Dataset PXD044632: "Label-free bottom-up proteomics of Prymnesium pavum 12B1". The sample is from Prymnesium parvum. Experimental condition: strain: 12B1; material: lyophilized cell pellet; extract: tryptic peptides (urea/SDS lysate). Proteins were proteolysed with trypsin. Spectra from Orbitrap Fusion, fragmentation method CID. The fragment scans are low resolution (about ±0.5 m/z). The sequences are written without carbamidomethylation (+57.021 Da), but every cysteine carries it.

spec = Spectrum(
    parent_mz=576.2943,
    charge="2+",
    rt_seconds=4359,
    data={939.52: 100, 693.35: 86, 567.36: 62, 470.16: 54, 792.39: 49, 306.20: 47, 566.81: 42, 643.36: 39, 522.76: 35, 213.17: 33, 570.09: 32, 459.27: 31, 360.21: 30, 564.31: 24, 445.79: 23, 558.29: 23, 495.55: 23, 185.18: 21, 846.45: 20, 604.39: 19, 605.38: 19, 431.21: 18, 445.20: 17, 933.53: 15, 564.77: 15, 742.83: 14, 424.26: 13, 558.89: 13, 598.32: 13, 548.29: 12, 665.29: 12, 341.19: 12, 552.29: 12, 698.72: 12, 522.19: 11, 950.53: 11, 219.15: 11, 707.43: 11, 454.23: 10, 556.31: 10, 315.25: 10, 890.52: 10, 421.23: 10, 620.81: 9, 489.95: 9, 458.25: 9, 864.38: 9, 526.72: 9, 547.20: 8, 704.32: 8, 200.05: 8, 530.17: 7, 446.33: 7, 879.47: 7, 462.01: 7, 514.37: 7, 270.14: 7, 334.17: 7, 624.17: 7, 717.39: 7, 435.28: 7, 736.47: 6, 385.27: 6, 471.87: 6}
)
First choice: VLFVNGTDMR
Confidence: firm, 99%
PTMs: none; Chemical formula: C50H82N14O15S; Calculated mass: 1150.5805 Da; Error: -5.6 ppm; Share of listed intensity explained: 46%; Bond coverage: 6 of 9; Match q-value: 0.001; Protein: PDZ domain-containing protein (AB1Y20_016036, A0AB34K2R7)
Fragment matches:
- 185.18: a2
- 213.17: b2
- 306.20: y2
- 360.21: b3
- 421.23: y3
- 459.27: b4
- 470.16: y8++
- 522.19: y4
- 556.31: b5-NH3
- 567.36: p-H2O++
- 693.35: y6
- 792.39: y7
- 846.45: b8
- 939.52: y8